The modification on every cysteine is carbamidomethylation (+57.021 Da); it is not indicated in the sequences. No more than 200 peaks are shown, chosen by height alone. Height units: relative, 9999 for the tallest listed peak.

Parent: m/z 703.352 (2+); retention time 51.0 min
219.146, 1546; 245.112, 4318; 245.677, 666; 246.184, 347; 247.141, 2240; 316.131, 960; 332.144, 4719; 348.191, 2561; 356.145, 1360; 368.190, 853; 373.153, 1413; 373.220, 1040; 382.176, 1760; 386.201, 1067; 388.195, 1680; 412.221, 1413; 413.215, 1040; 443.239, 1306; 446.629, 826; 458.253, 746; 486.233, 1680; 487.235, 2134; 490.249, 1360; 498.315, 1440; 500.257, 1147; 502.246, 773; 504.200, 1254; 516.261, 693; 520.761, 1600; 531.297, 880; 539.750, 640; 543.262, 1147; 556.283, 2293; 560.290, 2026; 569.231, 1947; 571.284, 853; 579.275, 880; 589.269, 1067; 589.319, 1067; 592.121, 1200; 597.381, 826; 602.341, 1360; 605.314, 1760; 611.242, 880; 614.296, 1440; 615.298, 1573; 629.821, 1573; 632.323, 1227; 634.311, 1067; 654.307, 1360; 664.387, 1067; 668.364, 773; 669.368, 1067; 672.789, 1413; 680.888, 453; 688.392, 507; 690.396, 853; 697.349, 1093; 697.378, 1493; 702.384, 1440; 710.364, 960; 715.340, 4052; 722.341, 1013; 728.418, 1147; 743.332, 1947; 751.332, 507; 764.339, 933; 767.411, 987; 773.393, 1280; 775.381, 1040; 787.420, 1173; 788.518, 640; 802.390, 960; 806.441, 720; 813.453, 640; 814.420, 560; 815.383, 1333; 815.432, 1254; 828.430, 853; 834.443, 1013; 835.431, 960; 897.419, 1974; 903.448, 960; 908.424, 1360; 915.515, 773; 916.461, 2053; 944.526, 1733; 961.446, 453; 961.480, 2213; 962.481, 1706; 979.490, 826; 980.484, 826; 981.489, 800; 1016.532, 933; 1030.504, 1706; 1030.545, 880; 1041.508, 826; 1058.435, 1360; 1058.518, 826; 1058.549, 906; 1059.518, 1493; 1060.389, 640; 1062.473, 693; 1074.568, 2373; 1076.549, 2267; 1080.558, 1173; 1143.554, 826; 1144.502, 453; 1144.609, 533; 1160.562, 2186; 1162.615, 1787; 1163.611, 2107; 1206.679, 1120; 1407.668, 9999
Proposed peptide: FVTPGMSLGALSPE
Est. probability: 99%
Competing matches: none
Chemical formula: C63H100N14O20S
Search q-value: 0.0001
Measured neutral mass: 1404.689 Da
Termini: one end was not made by the enzyme
Residues the ladder does not order: F1-V2, G5-M6, S7-G9, P13-E14
Assignments: 332.144 = y3, 245.112 = y2, 348.191 = b3, 1074.568 = b11, 247.141 = b2, 961.480 = b10, 962.481 = b10 13C, 615.298 = b6-H2O, 219.146 = a2, 773.393 = y8, 1058.518 = y11, 668.364 = y7-H2O, 516.261 = y5, 961.446 = y10

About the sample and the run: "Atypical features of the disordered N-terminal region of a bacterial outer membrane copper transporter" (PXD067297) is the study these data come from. The material is from Caulobacter vibrioides NA1000. For digestion, trypsin was used. Analysis was carried out on timsTOF Pro.